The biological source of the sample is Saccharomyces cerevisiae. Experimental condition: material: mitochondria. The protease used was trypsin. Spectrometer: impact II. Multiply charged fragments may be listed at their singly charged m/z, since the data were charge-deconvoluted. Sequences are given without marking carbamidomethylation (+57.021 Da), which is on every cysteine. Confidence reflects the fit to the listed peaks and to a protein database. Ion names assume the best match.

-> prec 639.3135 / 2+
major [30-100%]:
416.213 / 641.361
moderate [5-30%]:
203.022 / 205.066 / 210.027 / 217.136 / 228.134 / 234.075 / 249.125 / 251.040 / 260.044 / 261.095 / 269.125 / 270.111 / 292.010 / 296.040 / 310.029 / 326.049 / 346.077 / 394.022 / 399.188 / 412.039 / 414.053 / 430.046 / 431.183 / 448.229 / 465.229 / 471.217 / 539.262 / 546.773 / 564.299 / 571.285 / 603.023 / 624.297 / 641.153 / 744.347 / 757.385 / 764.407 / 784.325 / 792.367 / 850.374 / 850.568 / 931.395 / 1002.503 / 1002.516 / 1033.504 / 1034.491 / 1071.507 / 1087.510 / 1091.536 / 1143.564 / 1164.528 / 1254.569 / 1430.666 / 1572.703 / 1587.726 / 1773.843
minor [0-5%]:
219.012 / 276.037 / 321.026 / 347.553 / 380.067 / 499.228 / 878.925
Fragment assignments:
217.14  a2
399.19  y4-NH3
416.21  y4
757.39  y7
1033.50  y9
1164.53  y10
Shortlist:
* IMFENNIPGDK - 0.90
Modified residues: none
Elemental formula: C56H88N14O18S
Mass error: +0.2 ppm
Intensity explained: 17%
Bond coverage: 4 of 10
Protein match: Small ribosomal subunit protein bS21m (MRP21, P38175)
Residues: 123-133
Taxon: Saccharomyces cerevisiae